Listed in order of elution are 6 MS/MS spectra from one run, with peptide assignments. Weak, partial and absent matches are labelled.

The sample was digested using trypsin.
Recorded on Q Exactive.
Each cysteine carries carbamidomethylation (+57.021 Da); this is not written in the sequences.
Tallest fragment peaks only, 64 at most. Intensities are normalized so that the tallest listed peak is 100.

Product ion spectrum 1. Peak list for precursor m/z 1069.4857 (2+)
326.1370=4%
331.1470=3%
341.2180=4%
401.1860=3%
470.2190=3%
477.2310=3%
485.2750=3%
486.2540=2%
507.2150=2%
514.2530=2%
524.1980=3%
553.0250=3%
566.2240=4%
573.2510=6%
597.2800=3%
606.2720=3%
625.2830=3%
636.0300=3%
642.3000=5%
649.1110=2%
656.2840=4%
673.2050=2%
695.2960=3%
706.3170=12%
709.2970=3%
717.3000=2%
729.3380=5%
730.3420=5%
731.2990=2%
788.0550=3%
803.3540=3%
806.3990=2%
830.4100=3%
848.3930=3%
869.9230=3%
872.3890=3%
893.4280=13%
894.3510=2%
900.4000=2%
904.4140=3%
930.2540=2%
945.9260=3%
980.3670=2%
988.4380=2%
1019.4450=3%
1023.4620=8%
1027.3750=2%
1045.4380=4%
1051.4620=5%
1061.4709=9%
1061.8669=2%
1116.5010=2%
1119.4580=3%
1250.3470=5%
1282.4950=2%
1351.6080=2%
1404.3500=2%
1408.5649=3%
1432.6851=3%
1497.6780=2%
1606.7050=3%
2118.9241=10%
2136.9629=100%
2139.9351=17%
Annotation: y4 = 477.2310, a5 = 486.2540, b5 = 514.2530, y5 = 606.2720, b6-17 = 625.2830, b6 = 642.3000, b7 = 729.3380, b7 isotope = 730.3420, y15-18^2 = 803.3540, y7 = 806.3990, y8 = 893.4280, b9 = 900.4000, y17^2 = 904.4140, y19^2 = 1019.4450, y12 = 1351.6080, y15-17 = 1606.7050, prec = 2136.9629
Best hit: VDN[Deamidated]ALQSGNSQESVTEQDSK at M+1
Conf.: 0.90
Modified residues: deamidation on N3; Calculated monoisotopic mass: 2135.9455 Da; Bonds covered: 11 of 19; Order not shown by the fragments: D2-N3, A4-L5, S10-E12, V14-T15, Q17-K20

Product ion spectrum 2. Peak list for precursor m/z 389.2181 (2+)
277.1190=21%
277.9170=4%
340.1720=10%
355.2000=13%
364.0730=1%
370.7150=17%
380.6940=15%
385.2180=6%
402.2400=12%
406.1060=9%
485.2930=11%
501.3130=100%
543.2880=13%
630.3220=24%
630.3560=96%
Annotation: b2 = 277.1190, y5 = 501.3130, y6 = 630.3560
Best hit: FEAAALR
Conf.: 0.55

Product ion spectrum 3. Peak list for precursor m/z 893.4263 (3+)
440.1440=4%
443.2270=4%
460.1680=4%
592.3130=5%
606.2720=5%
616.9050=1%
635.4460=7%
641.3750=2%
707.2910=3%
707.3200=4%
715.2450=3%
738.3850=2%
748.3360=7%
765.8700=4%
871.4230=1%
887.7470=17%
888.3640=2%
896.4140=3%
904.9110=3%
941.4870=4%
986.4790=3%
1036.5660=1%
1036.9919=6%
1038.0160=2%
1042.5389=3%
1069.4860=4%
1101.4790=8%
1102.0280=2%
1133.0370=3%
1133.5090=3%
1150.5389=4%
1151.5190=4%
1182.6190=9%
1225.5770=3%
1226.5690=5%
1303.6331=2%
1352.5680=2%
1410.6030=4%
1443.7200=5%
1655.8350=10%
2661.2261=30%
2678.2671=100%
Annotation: internal-N[Deamidated]SQE = 460.1680, y5 = 606.2720, b5 = 641.3750, y6 = 707.3200, b6-18 = 738.3850, prec-17^3 = 887.7470, y17-17^2 = 896.4140, y17^2 = 904.9110, b8 = 941.4870, b18^2 = 986.4790, b9-18 = 1036.5660, b19^2 = 1036.9919, y21^2 = 1133.0370, y10-17 = 1133.5090, y10 = 1150.5389, b10 = 1182.6190, y12 = 1352.5680, prec = 2678.2671
Best hit: VQWKVDNALQSGN[Deamidated]SQESVTEQDSK
Conf.: 0.30
Competing matches: VQWKVDNALQSGNSQ[Deamidated]ESVTEQDSK - 0.30; VQWKVDNALQ[Deamidated]SGNSQESVTEQDSK - 0.20; VQWKVDNALQSGNSQESVTEQDSK at M+1 - 0.05

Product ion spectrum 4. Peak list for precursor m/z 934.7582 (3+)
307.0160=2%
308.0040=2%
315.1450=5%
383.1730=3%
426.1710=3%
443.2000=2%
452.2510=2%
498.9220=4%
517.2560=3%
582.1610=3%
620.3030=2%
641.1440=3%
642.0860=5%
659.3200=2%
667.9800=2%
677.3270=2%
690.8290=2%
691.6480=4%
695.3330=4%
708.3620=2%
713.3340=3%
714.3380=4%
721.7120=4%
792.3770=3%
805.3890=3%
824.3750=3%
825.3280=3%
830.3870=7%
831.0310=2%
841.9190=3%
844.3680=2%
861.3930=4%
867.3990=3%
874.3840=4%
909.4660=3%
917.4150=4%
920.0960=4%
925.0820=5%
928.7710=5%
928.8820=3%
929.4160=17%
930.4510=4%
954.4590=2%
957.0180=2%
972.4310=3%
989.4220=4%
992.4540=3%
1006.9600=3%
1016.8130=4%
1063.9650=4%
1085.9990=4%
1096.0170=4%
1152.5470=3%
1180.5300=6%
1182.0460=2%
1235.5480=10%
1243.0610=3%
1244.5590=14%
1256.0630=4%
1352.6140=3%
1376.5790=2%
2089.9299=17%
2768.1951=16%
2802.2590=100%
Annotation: b2 = 315.1450, b3-17 = 426.1710, b3 = 443.2000, y5-18 = 659.3200, y5 = 677.3270, b6-18 = 695.3330, b6 = 713.3340, b8-18 = 929.4160, y18-18^2 = 1085.9990, y20^2 = 1180.5300, y21-18^2 = 1235.5480, y21^2 = 1244.5590, y17 = 2089.9299, prec = 2802.2590
Best hit: WQQGNVFSCSVMHEALHNHYTQ[Deamidated]K
Conf.: 0.35
Competing matches: WQQGNVFSCSVMHEALHN[Deamidated]HYTQK - 0.15

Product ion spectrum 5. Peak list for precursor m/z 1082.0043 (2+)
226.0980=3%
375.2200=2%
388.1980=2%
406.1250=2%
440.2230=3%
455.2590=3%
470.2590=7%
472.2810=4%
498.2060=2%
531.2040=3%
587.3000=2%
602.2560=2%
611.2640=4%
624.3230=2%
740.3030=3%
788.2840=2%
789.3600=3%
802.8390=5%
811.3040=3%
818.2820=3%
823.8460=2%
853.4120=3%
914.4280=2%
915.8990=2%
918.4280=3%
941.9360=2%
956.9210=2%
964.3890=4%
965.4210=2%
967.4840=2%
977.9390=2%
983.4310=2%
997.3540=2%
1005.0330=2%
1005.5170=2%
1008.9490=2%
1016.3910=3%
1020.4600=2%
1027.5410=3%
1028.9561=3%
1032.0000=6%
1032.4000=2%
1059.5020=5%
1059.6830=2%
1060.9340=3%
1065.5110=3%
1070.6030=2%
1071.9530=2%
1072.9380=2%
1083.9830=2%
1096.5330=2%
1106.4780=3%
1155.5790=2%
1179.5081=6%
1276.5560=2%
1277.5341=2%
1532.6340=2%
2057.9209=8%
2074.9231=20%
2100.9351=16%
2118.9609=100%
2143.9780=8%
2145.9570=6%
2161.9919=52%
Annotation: y3 = 375.2200, y4-17 = 455.2590, y4 = 472.2810, y5 = 611.2640, y6 = 740.3030, y16^2 = 918.4280, y8 = 964.3890, b9-18 = 967.4840, b18^2 = 1008.9490, y11 = 1277.5341
Best hit: TPEVTCVVVDVSHEDPEVK, carrying an aluminium ion in place of three protons (+23.958 Da) at an undetermined site
Conf.: 0.40

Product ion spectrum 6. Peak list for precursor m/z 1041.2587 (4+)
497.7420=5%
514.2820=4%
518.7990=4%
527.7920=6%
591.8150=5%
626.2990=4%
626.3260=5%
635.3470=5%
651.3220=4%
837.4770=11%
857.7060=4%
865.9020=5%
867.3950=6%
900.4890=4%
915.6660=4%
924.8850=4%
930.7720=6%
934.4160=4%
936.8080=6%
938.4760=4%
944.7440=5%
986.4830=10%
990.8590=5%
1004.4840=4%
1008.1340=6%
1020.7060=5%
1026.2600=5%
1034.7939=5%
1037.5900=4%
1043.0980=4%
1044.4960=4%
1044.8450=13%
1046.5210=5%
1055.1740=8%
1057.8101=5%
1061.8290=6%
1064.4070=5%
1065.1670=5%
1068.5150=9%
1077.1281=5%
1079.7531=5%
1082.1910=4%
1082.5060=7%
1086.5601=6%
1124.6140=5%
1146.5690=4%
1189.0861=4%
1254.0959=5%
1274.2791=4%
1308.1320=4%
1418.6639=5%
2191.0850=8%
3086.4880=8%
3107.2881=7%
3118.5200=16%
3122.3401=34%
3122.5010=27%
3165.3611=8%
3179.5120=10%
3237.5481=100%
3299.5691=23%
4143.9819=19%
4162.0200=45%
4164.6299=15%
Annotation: nothing assigned
Best hit: no confident match